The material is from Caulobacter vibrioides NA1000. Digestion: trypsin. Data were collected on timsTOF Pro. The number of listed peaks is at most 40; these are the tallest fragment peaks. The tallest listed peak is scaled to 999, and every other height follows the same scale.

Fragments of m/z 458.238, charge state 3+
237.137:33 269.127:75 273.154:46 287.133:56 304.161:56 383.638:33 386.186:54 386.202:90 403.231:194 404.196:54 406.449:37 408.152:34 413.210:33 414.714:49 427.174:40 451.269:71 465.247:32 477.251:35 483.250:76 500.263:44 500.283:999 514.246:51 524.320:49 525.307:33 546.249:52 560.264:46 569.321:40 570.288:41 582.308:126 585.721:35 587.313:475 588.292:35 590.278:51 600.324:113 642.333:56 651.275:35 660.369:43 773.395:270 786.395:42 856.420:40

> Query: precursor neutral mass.
1371.692 Da, which is the difference m/z − 1.00728 multiplied by 3.

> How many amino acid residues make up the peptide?
12 amino acid residues.

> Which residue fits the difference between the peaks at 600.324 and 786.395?
The residue matching the gap of 186.071 is tryptophan (W), residue mass 186.079.

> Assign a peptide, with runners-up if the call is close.
GSKPVMWSPVER
Conf.: 99%

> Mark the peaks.
ion	m/z
b3	273.154
y2-NH3	287.133
y2	304.161
y3-NH3	386.202
y3	403.231
b5-H2O	451.269
y4-NH3	483.250
y4	500.283
internal PVMW	514.246
y5-NH3	570.288
b6-H2O	582.308
y5	587.313
b6	600.324
y6	773.395
b7	786.395